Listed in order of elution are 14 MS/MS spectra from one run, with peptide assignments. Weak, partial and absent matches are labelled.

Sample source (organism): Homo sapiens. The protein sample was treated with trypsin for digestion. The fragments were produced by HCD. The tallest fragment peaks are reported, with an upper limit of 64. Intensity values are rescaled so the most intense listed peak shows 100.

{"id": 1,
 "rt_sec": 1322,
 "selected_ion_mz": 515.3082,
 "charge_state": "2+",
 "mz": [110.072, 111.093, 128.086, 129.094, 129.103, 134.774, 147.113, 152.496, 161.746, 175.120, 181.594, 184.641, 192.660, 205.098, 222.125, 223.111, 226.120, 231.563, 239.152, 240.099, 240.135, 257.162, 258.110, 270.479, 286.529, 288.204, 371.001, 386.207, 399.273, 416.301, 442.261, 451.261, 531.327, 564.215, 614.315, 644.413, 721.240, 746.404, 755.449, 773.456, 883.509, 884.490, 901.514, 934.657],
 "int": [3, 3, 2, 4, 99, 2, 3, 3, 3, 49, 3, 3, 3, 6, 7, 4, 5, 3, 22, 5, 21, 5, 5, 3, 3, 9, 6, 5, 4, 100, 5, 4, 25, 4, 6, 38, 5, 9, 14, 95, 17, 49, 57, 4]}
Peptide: KQELDKLR
Match confidence: firm
Also possible: nothing close
Theoretical neutral mass: 1028.5978 Da; From protein: Spindle assembly abnormal protein 6 homolog (SASS6, Q6UVJ0); Residues: 189-196
Fragment annotation: 175.12: y1, 288.20: y2, 416.30: y3, 531.33: y4, 644.41: y5, 773.46: y6, 901.51: y7, 451.26: y7++, 257.16: b2, 386.21: b3, 614.32: b5, 399.27: y3-NH3, 755.45: y6-H2O, 883.51: y7-H2O, 884.49: y7-NH3, 442.26: y7-H2O++, 239.15: b2-H2O, 240.14: b2-NH3, 240.10: internal QE-H2O, 258.11: internal QE

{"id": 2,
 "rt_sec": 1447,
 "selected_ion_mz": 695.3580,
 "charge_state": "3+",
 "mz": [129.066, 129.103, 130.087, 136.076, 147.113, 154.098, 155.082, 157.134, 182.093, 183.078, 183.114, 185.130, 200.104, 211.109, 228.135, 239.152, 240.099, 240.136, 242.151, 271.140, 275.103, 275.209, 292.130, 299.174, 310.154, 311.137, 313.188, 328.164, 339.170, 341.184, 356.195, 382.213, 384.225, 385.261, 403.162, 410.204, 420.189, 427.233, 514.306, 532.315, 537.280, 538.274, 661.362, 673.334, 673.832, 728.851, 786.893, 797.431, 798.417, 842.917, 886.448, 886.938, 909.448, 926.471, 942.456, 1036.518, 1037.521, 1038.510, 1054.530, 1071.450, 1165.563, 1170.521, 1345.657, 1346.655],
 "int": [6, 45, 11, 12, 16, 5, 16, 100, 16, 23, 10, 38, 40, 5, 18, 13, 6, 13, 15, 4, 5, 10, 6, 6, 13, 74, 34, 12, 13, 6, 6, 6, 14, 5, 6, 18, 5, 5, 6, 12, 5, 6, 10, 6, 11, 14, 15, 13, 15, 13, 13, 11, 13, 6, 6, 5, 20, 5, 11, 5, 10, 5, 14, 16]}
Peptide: ALQAQVQYQQQHEQ[Deamidated]QKK
Match confidence: fair
Also possible: ALQAQVQYQQQHEQQ[Deamidated]KK [speculative]
From protein: Spindle assembly abnormal protein 6 homolog (SASS6, Q6UVJ0); Residues: 221-237
Fragment annotation (first sequence): 147.11: y1, 275.21: y2, 532.32: y4, 661.36: y5, 798.42: y6, 926.47: y7, 1054.53: y8, 1345.66: y10, 673.33: y10++, 786.89: y12++, 886.45: y14++, 185.13: b2, 313.19: b3, 384.23: b4, 129.10: y1-H2O, 130.09: y1-NH3, 385.26: y3-H2O, 909.45: y7-NH3, 1036.52: y8-H2O, 1037.52: y8-NH3, 1165.56: y9-NH3, 728.85: y11-NH3++, 157.13: a2, 200.10: internal QA, 228.14: internal QV, 242.15: internal LQ, 292.13: internal QY, 299.17: internal AQV, 328.16: internal QAQ, 356.20: internal QVQ, 420.19: internal QYQ, 427.23: internal QAQV, 136.08: immonium Y, 1346.66: y10 13C

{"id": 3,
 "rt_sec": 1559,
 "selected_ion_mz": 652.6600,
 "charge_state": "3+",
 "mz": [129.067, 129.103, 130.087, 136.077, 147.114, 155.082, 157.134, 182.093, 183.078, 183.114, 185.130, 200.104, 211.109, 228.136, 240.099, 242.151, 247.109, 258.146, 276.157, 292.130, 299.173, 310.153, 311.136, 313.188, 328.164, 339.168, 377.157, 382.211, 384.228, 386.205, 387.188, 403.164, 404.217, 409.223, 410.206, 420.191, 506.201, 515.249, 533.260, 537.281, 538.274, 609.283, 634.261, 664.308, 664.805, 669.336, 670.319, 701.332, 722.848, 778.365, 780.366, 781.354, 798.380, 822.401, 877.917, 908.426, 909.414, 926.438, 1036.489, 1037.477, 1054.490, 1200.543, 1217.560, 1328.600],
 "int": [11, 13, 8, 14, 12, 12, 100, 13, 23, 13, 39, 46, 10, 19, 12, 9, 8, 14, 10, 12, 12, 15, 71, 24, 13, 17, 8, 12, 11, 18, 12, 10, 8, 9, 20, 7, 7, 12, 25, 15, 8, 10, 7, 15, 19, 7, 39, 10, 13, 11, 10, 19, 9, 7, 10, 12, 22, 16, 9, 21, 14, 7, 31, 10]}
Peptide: ALQAQVQYQQQHEQQ[Deamidated]K
Match confidence: firm
Also possible: nothing close
Theoretical neutral mass: 1954.9497 Da; From protein: Spindle assembly abnormal protein 6 homolog (SASS6, Q6UVJ0); Residues: 221-236
Fragment annotation: 147.11: y1, 276.16: y2, 404.22: y3, 533.26: y4, 670.32: y5, 798.38: y6, 926.44: y7, 1054.49: y8, 1217.56: y9, 609.28: y9++, 722.85: y11++, 822.40: y13++, 185.13: b2, 313.19: b3, 384.23: b4, 129.10: y1-H2O, 130.09: y1-NH3, 258.15: y2-H2O, 386.21: y3-H2O, 387.19: y3-NH3, 515.25: y4-H2O, 780.37: y6-H2O, 781.35: y6-NH3, 908.43: y7-H2O, 909.41: y7-NH3, 1036.49: y8-H2O, 1037.48: y8-NH3, 1200.54: y9-NH3, 1328.60: y10-NH3, 664.31: y10-H2O++, 664.81: y10-NH3++, 778.37: y12-NH3++, 877.92: y14-NH3++, 157.13: a2, 200.10: internal QA, 228.14: internal QV, 242.15: internal LQ, 292.13: internal QY, 299.17: internal AQV, 328.16: internal QAQ, 420.19: internal QYQ, 136.08: immonium Y

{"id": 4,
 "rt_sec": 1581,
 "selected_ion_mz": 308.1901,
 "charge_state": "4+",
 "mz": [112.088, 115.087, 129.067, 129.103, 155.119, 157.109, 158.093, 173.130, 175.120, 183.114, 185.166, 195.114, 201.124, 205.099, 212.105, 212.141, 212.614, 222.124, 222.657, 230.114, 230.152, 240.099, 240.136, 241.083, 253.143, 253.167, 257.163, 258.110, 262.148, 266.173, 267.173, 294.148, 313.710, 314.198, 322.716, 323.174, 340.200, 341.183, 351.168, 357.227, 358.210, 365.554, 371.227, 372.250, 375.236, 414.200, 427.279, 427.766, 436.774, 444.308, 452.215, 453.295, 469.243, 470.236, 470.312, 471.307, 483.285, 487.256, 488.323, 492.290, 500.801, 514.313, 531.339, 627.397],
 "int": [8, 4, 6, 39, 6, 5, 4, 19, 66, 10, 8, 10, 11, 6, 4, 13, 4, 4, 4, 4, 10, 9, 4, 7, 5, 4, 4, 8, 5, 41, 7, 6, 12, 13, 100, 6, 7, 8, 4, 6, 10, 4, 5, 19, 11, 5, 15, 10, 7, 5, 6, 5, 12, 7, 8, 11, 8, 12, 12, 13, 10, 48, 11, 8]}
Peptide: TKQEVLSLRR
Match confidence: firm
Also possible: nothing close
Theoretical neutral mass: 1228.7252 Da; From protein: Spindle assembly abnormal protein 6 homolog (SASS6, Q6UVJ0); Residues: 292-301
Fragment annotation: 175.12: y1, 444.31: y3, 222.66: y3++, 531.34: y4, 266.17: y4++, 322.72: y5++, 372.25: y6++, 436.77: y7++, 500.80: y8++, 230.15: b2, 358.21: b3, 487.26: b4, 157.11: y1-H2O, 158.09: y1-NH3, 314.20: y2-NH3, 427.28: y3-NH3, 514.31: y4-NH3, 627.40: y5-NH3, 313.71: y5-H2O++, 427.77: y7-H2O++, 492.29: y8-NH3++, 212.14: b2-H2O, 340.20: b3-H2O, 341.18: b3-NH3, 469.24: b4-H2O, 173.13: internal LS-CO, 183.11: internal LS-H2O, 201.12: internal LS, 230.11: internal QE-CO, 240.10: internal QE-H2O, 257.16: internal KQ, 258.11: internal QE, 357.23: internal SLR, 470.31: internal LSLR, 112.09: immonium R-NH3

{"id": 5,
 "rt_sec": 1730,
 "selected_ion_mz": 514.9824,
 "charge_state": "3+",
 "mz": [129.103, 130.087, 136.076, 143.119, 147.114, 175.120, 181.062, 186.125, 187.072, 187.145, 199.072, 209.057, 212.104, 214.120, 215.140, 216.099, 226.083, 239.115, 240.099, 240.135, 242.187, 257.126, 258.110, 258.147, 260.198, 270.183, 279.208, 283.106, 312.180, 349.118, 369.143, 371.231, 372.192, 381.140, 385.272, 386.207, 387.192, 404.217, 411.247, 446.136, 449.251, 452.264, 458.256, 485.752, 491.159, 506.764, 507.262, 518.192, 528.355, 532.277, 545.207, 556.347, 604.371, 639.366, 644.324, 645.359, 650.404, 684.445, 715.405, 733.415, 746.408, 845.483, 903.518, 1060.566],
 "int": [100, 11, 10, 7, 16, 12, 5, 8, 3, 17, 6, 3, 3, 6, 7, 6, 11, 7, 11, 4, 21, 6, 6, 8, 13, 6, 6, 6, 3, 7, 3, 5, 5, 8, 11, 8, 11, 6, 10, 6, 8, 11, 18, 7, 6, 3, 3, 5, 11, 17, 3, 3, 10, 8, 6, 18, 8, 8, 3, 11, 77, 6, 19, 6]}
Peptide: LKLKNTVTIQQEK
Match confidence: firm
Also possible: nothing close
Theoretical neutral mass: 1541.9141 Da; From protein: Spindle assembly abnormal protein 6 homolog (SASS6, Q6UVJ0); Residues: 401-413
Fragment annotation: 147.11: y1, 404.22: y3, 532.28: y4, 645.36: y5, 746.41: y6, 845.48: y7, 1060.57: y9, 242.19: b2, 129.10: y1-H2O, 130.09: y1-NH3, 258.15: y2-H2O, 386.21: y3-H2O, 387.19: y3-NH3

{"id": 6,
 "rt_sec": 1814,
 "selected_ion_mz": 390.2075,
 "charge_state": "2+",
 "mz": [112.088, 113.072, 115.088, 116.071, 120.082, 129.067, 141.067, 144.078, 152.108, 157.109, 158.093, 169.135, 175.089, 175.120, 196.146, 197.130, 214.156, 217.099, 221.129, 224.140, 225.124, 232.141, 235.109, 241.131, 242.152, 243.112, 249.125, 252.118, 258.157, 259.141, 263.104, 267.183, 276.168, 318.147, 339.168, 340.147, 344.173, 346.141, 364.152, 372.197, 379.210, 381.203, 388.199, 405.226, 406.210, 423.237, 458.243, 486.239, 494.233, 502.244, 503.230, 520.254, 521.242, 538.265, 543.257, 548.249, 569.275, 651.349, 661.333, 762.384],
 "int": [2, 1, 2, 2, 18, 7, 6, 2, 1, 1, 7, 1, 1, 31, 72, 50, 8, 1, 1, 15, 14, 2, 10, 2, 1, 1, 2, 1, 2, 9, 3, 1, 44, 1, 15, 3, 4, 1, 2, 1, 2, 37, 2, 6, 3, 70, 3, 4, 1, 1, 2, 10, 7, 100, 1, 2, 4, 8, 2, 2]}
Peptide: QLDFTR
Match confidence: firm
Also possible: nothing close
Theoretical neutral mass: 778.3974 Da; From protein: Spindle assembly abnormal protein 6 homolog (SASS6, Q6UVJ0); Residues: 177-182
Fragment annotation: 175.12: y1, 276.17: y2, 423.24: y3, 538.27: y4, 651.35: y5, 242.15: b2, 157.11: y1-H2O, 158.09: y1-NH3, 258.16: y2-H2O, 259.14: y2-NH3, 405.23: y3-H2O, 406.21: y3-NH3, 520.25: y4-H2O, 521.24: y4-NH3, 224.14: b2-H2O, 225.12: b2-NH3, 339.17: b3-H2O, 486.24: b4-H2O, 214.16: a2, 381.20: p-H2O++, 221.13: internal FT-CO, 235.11: internal DF-CO, 249.13: internal FT, 263.10: internal DF, 346.14: internal DFT-H2O, 364.15: internal DFT, 112.09: immonium R-NH3, 120.08: immonium F

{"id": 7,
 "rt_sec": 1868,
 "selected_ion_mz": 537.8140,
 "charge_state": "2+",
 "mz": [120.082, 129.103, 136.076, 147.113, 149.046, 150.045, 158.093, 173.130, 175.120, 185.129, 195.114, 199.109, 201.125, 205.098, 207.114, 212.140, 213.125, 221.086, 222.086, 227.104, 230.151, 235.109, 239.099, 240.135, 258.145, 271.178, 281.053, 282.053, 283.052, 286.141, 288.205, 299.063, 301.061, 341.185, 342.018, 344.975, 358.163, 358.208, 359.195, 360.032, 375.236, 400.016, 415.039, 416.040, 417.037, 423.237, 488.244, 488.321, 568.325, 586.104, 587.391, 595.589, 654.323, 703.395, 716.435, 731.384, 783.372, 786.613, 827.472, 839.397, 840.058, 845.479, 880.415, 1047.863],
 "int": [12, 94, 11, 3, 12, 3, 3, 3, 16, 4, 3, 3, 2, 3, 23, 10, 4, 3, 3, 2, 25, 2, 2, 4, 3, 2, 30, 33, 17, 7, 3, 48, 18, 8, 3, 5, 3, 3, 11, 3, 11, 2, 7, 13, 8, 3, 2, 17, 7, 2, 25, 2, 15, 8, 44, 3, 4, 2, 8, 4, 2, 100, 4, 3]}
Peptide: TKQ[Deamidated]EVLSLR
Match confidence: firm
Also possible: nothing close
Theoretical neutral mass: 1073.6081 Da; From protein: Spindle assembly abnormal protein 6 homolog (SASS6, Q6UVJ0); Residues: 292-300
Fragment annotation: 175.12: y1, 288.21: y2, 375.24: y3, 488.32: y4, 587.39: y5, 716.44: y6, 845.48: y7, 230.15: b2, 359.20: b3, 158.09: y1-NH3, 271.18: y2-NH3, 358.21: y3-NH3, 827.47: y7-H2O, 212.14: b2-H2O, 213.13: b2-NH3, 341.19: b3-H2O, 358.16: internal Q[Deamidated]EV

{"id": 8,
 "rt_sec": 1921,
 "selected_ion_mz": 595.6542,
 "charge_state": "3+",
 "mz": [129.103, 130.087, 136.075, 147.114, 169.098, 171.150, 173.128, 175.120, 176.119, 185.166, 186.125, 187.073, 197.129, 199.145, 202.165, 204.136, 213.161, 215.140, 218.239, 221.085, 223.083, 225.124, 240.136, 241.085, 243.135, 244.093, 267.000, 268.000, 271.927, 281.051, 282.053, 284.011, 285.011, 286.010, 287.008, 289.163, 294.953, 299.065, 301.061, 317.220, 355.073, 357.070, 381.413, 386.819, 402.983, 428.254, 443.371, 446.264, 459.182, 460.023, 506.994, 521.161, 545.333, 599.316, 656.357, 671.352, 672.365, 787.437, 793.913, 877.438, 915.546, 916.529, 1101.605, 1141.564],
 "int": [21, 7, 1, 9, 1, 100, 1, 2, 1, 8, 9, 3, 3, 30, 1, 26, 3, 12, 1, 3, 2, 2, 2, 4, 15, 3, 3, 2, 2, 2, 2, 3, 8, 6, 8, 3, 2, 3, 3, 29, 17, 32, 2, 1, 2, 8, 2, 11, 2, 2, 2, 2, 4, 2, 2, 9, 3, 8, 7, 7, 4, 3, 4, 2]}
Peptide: VVLEENGEKNQVQ[Deamidated]LGK
Match confidence: firm
Also possible: nothing close
Theoretical neutral mass: 1783.9316 Da; From protein: Spindle assembly abnormal protein 6 homolog (SASS6, Q6UVJ0); Residues: 353-368
Fragment annotation: 147.11: y1, 204.14: y2, 317.22: y3, 446.26: y4, 545.33: y5, 787.44: y7, 1101.61: y10, 793.91: y14++, 199.15: b2, 129.10: y1-H2O, 130.09: y1-NH3, 186.13: y2-H2O, 428.25: y4-H2O, 599.32: y11-H2O++, 171.15: a2, 185.17: internal VL-CO, 187.07: internal GE, 213.16: internal VL, 215.14: internal LE-CO, 225.12: internal LE-H2O, 243.14: internal LE, 244.09: internal EN

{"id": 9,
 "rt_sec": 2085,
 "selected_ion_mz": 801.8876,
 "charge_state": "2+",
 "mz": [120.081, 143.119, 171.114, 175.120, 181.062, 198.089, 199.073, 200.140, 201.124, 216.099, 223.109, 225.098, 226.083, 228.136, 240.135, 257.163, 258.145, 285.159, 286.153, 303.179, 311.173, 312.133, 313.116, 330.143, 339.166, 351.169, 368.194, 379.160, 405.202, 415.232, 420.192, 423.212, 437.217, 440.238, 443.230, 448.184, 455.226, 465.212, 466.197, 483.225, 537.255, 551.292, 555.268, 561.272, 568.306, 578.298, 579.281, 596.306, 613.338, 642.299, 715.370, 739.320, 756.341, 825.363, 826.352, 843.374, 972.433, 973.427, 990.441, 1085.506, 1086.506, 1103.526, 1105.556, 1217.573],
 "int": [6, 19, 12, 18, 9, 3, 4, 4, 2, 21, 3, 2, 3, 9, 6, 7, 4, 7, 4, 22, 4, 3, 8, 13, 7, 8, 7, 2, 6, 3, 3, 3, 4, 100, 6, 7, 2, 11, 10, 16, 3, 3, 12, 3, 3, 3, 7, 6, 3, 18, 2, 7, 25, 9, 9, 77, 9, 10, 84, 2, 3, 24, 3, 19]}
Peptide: GLSQNLFSNSDHQR
Match confidence: firm
Also possible: nothing close
Theoretical neutral mass: 1601.7546 Da; From protein: Spindle assembly abnormal protein 6 homolog (SASS6, Q6UVJ0); Residues: 613-626
Fragment annotation: 175.12: y1, 303.18: y2, 440.24: y3, 555.27: y4, 642.30: y5, 756.34: y6, 843.37: y7, 990.44: y8, 1103.53: y9, 1217.57: y10, 171.11: b2, 258.15: b3, 613.34: b6, 286.15: y2-NH3, 423.21: y3-NH3, 537.26: y4-H2O, 739.32: y6-NH3, 825.36: y7-H2O, 826.35: y7-NH3, 972.43: y8-H2O, 1086.51: y9-NH3, 240.14: b3-H2O, 368.19: b4-H2O, 483.23: b5-NH3, 596.31: b6-NH3, 143.12: a2, 198.09: internal SQ-H2O, 200.14: internal NL-CO, 201.12: internal LS, 216.10: internal SQ, 228.14: internal NL, 312.13: internal SQN-H2O, 330.14: internal SQN, 443.23: internal LSQN, 120.08: immonium F

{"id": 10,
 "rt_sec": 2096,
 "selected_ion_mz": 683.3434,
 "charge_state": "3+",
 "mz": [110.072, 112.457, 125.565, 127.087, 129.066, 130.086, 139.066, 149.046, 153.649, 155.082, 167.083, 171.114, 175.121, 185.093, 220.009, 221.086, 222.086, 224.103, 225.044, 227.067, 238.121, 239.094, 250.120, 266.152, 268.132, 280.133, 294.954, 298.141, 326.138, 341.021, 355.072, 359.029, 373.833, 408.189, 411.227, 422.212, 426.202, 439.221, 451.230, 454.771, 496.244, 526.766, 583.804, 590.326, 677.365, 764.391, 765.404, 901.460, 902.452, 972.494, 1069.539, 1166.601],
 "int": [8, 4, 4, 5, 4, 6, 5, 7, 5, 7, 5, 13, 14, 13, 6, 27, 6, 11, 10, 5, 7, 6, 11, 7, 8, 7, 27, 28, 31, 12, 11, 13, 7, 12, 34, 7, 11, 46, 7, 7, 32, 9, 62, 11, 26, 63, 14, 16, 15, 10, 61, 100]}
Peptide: [Gln->pyro-Glu]-QDVLGPSTTPPAHSSSNTIR
Match confidence: firm
Also possible: nothing close
Theoretical neutral mass: 2046.9970 Da; From protein: Spindle assembly abnormal protein 6 homolog (SASS6, Q6UVJ0); Residues: 487-506
Fragment annotation: 175.12: y1, 590.33: y5, 677.37: y6, 764.39: y7, 901.46: y8, 451.23: y8++, 972.49: y9, 1069.54: y10, 1166.60: y11, 583.80: y11++, 227.07: b2, 326.14: b3, 439.22: b4, 496.24: b5, 526.77: y10-NH3++, 298.14: a3, 411.23: a4, 127.09: internal GP-CO, 155.08: internal GP, 167.08: internal PS-H2O, 171.11: internal LG, 185.09: internal PS, 266.15: internal PPA, 110.07: immonium H

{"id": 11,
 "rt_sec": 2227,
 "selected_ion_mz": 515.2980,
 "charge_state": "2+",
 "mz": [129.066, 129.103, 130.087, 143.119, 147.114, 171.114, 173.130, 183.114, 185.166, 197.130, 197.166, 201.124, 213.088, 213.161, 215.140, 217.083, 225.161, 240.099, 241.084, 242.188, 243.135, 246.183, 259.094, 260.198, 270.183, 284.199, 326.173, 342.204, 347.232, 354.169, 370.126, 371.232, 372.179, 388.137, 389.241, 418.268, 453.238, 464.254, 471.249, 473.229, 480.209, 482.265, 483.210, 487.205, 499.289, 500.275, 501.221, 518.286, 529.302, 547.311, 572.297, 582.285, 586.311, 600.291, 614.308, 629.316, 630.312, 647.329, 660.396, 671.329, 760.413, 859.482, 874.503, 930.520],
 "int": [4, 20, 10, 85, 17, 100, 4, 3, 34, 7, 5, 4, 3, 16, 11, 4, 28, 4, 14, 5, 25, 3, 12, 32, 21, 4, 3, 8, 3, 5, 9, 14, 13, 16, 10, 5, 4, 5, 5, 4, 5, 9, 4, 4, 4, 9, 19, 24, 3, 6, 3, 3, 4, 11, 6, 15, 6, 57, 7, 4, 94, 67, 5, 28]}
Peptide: VAVLEQ[Deamidated]EIK
Match confidence: firm
Also possible: nothing close
Theoretical neutral mass: 1028.5754 Da; From protein: Spindle assembly abnormal protein 6 homolog (SASS6, Q6UVJ0); Residues: 324-332
Fragment annotation: 147.11: y1, 260.20: y2, 389.24: y3, 518.29: y4, 647.33: y5, 760.41: y6, 859.48: y7, 930.52: y8, 171.11: b2, 270.18: b3, 129.10: y1-H2O, 130.09: y1-NH3, 371.23: y3-H2O, 500.28: y4-H2O, 629.32: y5-H2O, 143.12: a2, 242.19: a3, 185.17: internal VL-CO, 213.16: internal VL, 215.14: internal LE-CO, 241.08: internal EQ[Deamidated]-H2O, 243.14: internal LE, 259.09: internal EQ[Deamidated], 284.20: internal AVL, 342.20: internal VLE, 354.17: internal LEQ[Deamidated]-H2O, 370.13: internal EQ[Deamidated]E-H2O, 372.18: internal LEQ[Deamidated], 388.14: internal EQ[Deamidated]E, 471.25: internal VLEQ[Deamidated], 501.22: internal LEQ[Deamidated]E

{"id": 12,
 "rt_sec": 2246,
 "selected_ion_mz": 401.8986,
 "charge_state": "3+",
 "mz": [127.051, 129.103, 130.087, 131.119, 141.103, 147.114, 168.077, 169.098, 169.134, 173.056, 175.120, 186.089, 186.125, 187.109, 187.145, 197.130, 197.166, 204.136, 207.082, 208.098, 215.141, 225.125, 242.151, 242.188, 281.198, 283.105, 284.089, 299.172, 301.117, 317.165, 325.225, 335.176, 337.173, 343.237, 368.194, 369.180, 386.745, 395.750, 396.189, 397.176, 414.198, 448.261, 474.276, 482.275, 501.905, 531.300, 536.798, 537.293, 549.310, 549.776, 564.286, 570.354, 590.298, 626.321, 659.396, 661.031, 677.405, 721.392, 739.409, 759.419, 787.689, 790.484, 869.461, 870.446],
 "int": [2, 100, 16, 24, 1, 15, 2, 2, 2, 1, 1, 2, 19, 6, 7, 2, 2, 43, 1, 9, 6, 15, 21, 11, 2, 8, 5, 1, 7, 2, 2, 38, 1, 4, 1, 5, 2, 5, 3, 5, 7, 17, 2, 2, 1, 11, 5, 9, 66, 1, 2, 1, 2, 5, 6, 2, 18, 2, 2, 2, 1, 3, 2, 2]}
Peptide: LQGDLKTLMGK
Match confidence: firm
Also possible: nothing close
Theoretical neutral mass: 1202.6693 Da; From protein: Spindle assembly abnormal protein 6 homolog (SASS6, Q6UVJ0); Residues: 390-400
Fragment annotation: 147.11: y1, 204.14: y2, 335.18: y3, 448.26: y4, 549.31: y5, 677.41: y6, 790.48: y7, 395.75: y7++, 242.15: b2, 299.17: b3, 414.20: b4, 129.10: y1-H2O, 130.09: y1-NH3, 186.13: y2-H2O, 187.11: y2-NH3, 317.17: y3-H2O, 531.30: y5-H2O, 659.40: y6-H2O, 386.75: y7-H2O++, 536.80: y10-H2O++, 537.29: y10-NH3++, 225.13: b2-NH3, 396.19: b4-H2O, 397.18: b4-NH3, 739.41: b7-NH3, 173.06: internal GD, 186.09: internal QG, 187.15: internal TL-CO, 197.13: internal TL-H2O, 215.14: internal TL, 242.19: internal LK, 301.12: internal QGD, 325.23: internal LKT-H2O, 343.24: internal LKT, 474.28: internal KTLM

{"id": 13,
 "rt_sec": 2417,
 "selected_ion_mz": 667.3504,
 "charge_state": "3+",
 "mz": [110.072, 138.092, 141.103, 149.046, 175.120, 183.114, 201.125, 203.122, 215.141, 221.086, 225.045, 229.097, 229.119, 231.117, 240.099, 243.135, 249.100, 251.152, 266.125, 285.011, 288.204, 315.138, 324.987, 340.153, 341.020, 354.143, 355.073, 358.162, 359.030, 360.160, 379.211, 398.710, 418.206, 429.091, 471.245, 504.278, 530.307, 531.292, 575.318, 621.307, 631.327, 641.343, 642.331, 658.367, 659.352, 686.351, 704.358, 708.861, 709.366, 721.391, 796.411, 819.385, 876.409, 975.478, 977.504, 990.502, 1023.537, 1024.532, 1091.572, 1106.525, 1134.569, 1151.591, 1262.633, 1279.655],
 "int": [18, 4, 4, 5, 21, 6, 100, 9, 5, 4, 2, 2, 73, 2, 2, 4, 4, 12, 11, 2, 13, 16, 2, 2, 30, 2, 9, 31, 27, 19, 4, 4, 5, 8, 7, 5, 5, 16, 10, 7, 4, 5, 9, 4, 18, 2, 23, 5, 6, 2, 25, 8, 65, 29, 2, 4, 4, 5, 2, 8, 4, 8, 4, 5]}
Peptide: DLEILHQQNIHQLQN[Deamidated]R
Match confidence: fair
Also possible: DLEILHQQNIHQLQ[Deamidated]NR [speculative]
From protein: Spindle assembly abnormal protein 6 homolog (SASS6, Q6UVJ0); Residues: 238-253
Fragment annotation (first sequence): 175.12: y1, 418.21: y3, 531.29: y4, 659.35: y5, 796.41: y6, 398.71: y6++, 1023.54: y8, 1151.59: y9, 1279.66: y10, 708.86: y11++, 229.12: b2, 358.16: b3, 471.25: b4, 721.39: b6, 977.50: b8, 1134.57: y9-NH3, 1262.63: y10-NH3, 340.15: b3-H2O, 201.13: a2, 215.14: internal LE-CO, 243.14: internal LE, 251.15: internal LH, 266.13: internal HQ, 379.21: internal LHQ, 110.07: immonium H, 709.37: y11++ 13C, 1024.53: y8 13C

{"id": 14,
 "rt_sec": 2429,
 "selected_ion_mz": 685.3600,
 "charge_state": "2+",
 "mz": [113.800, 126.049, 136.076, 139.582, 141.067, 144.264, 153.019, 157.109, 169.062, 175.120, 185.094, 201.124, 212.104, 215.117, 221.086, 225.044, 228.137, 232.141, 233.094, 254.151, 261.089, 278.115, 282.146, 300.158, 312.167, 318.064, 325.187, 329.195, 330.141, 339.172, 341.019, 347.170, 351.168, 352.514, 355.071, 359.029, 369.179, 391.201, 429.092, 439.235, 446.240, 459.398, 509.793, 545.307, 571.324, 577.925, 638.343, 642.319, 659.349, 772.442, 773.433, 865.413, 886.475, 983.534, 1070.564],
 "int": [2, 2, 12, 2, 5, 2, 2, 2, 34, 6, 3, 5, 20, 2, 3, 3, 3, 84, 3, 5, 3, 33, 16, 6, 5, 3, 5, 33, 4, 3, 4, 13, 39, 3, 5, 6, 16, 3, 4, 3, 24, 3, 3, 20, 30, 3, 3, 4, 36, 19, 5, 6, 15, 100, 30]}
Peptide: [Acetyl]-SGISPNLNVVDGR
Match confidence: firm
Also possible: nothing close
Theoretical neutral mass: 1368.6997 Da; From protein: Spindle assembly abnormal protein 6 homolog (SASS6, Q6UVJ0); Residues: 507-519
Fragment annotation: 175.12: y1, 232.14: y2, 347.17: y3, 446.24: y4, 545.31: y5, 659.35: y6, 772.44: y7, 886.48: y8, 983.53: y9, 1070.56: y10, 300.16: b3, 157.11: y1-H2O, 215.12: y2-NH3, 330.14: y3-NH3, 642.32: y6-NH3, 169.06: b2-H2O, 282.15: b3-H2O, 369.18: b4-H2O, 185.09: internal SP, 201.12: internal IS, 212.10: internal PN, 228.14: internal NL, 325.19: internal PNL, 439.24: internal PNLN